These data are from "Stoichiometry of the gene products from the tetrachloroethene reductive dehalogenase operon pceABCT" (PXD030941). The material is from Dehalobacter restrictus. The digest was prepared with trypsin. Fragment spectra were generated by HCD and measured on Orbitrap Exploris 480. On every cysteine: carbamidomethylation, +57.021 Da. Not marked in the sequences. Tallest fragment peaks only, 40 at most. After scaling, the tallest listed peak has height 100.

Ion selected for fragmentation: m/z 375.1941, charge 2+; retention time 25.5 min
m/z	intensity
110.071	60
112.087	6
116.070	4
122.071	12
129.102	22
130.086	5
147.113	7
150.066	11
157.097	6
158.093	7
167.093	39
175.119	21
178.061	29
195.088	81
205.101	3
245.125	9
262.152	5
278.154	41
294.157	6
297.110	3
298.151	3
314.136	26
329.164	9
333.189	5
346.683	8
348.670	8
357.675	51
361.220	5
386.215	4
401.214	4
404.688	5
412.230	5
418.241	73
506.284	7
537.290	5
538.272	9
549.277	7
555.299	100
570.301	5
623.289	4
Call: GHHGVSR (firm)
Molecular formula: C30H48N14O9 | Theoretical neutral mass: 748.3729 Da | Error: +1.0 ppm | Matched intensity: 74% | Protein's organism: Dehalobacter restrictus | Measured neutral mass: 748.374 Da | Peptide ends: one end was not made by the enzyme | Stretches of unproven order: none
Labelled peaks: {"110.071": "immonium H", "112.087": "immonium R-NH3", "129.102": "internal-GV-CO", "157.097": "internal-GV", "158.093": "y1-NH3", "167.093": "a2", "175.119": "y1", "195.088": "b2", "245.125": "y2-NH3", "262.152": "y2", "278.154": "y5(2+)", "294.157": "internal-HGV", "314.136": "b3-H2O", "346.683": "y6(2+)", "361.220": "y3", "401.214": "y4-NH3", "418.241": "y4", "537.290": "y5-H2O", "538.272": "y5-NH3", "555.299": "y5"}